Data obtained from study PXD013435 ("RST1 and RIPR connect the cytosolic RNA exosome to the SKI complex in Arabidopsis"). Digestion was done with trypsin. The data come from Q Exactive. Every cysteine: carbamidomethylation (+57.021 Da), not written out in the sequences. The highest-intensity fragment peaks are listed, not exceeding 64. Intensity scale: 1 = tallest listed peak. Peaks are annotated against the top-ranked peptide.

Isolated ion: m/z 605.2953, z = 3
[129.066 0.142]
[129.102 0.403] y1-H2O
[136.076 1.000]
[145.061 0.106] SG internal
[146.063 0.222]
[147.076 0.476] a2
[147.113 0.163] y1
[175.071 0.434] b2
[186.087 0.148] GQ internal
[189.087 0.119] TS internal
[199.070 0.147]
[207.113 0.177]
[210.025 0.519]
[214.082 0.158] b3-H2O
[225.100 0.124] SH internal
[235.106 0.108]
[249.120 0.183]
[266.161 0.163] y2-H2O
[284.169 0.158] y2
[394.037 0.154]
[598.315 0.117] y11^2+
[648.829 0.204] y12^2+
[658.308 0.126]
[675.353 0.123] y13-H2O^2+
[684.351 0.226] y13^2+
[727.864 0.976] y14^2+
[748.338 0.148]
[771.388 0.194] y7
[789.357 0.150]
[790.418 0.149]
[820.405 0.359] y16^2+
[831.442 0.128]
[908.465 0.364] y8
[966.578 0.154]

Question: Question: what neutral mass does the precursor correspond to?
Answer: 1812.864 Da, obtained as 3 × (m/z − 1.00728).

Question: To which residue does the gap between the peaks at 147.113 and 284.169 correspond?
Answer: Gap of 137.056 observed, consistent with residue mass 137.059 for histidine (H).

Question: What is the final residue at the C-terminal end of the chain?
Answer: K (lysine).

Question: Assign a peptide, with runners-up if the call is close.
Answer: SSGQSATSLSHSASELHK, 99%